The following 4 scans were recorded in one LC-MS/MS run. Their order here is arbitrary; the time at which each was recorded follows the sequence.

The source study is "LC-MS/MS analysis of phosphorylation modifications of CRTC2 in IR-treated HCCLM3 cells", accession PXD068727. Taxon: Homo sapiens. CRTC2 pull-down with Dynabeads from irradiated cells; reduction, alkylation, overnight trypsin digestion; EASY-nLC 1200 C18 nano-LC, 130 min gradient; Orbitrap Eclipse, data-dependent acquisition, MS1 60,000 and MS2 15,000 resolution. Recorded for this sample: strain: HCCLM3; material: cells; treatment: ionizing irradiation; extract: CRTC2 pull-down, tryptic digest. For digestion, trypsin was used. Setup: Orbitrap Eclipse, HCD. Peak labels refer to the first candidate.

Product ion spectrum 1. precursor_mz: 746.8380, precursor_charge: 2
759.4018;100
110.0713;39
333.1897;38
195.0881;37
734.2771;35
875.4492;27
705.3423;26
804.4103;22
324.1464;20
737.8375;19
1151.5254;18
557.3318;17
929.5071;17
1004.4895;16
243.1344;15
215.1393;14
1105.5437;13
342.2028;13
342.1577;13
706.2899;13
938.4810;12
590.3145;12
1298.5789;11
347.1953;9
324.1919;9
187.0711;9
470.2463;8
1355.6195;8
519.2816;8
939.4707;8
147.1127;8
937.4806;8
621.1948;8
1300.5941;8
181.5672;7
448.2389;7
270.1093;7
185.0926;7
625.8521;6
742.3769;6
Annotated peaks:
  333.1897 y3 +TGR
  759.4018 y7
  929.5071 y9 +GI
  1151.5254 y10 +C(+119.00)
  1298.5789 y11 +F
  1355.6195 y12 +G
  195.0881 b2 +HG
  342.1577 b3 +F
  621.1948 b5 +C(+119.00)G
  734.2771 b6 +I
  742.3769 y7-NH3
  324.1464 b3-H2O
  737.8375 p-H2O++
  215.1393 int. IT
  110.0713 Imm-H
Putative IDs:
1. HGFC(+119.00)GIPITDTGR (prob. 0.90)
Elution time: 54.1 minutes

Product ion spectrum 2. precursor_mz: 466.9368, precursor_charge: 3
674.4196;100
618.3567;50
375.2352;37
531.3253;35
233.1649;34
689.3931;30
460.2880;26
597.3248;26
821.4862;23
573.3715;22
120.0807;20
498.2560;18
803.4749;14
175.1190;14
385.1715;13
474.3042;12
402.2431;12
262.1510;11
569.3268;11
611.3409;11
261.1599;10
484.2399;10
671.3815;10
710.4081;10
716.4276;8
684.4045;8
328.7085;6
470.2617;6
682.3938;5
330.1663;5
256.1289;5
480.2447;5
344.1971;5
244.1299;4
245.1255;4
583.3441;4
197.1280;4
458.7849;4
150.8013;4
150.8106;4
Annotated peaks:
  175.1190 y1 +R
  262.1510 y2 +S
  375.2352 y3 +L
  474.3042 y4 +V
  531.3253 y5 +G
  618.3567 y6 +S
  689.3931 y7 +A
  197.1280 b2 +VP
  484.2399 b5 +ASE
  597.3248 b6 +L
  710.4081 b7 +L
  245.1255 y2-NH3
  671.3815 y7-H2O
  569.3268 a6
  244.1299 int. SGV
  256.1289 int. PAS
  330.1663 int. SEL
  385.1715 int. PASE
  498.2560 int. PASEL
  611.3409 int. PASELL
Putative IDs:
1. VPASELLASGVLSR (prob. 0.99)
Elution time: 87.8 minutes

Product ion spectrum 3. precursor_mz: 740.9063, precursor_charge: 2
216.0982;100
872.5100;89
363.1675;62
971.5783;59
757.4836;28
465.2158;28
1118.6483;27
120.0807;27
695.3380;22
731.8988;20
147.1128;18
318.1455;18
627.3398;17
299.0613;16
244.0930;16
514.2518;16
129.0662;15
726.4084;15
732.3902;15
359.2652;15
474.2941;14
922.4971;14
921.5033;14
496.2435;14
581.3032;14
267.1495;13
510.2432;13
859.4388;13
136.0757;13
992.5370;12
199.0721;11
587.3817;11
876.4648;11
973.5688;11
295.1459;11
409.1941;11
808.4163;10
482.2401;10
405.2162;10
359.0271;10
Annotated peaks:
  147.1128 y1 +K
  359.2652 y3 +LV
  474.2941 y4 +D
  587.3817 y5 +L
  757.4836 y7 +GL
  872.5100 y8 +N(+0.98)
  971.5783 y9 +V
  1118.6483 y10 +F
  216.0982 b2 +TN
  363.1675 b3 +F
  199.0721 b2-NH3
  731.8988 p-H2O++
  732.3902 p-NH3++
  267.1495 int. FF-CO
  295.1459 int. FF
  120.0807 Imm-F
Putative IDs:
1. TNFFVN(+0.98)GLLDLVK (prob. 0.99)
Elution time: 120.2 minutes

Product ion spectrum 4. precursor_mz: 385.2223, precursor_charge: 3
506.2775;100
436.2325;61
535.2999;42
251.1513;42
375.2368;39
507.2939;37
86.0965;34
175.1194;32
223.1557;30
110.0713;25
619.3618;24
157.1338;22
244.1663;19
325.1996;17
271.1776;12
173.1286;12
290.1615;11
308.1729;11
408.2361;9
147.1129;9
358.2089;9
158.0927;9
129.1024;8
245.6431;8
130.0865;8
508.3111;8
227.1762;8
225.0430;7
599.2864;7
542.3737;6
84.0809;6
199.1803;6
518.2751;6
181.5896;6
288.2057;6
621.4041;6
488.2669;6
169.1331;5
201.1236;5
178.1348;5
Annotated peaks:
  175.1194 y1 +R
  288.2057 y2 +I
  375.2368 y3 +S
  506.2775 y4 +M
  619.3618 y5 +I
  251.1513 b2 +HI
  308.1729 b3 +G
  436.2325 b4 +Q
  535.2999 b5 +V
  158.0927 y1-NH3
  271.1776 y2-NH3
  358.2089 y3-NH3
  488.2669 y4-H2O
  290.1615 b3-H2O
  518.2751 b5-NH3
  223.1557 a2
  408.2361 a4
  173.1286 int. SI-CO
  201.1236 int. SI
  86.0965 Imm-L/I
  110.0713 Imm-H
Putative IDs:
1. HIGQVIMSIR (prob. 0.99)
Elution time: 56.1 minutes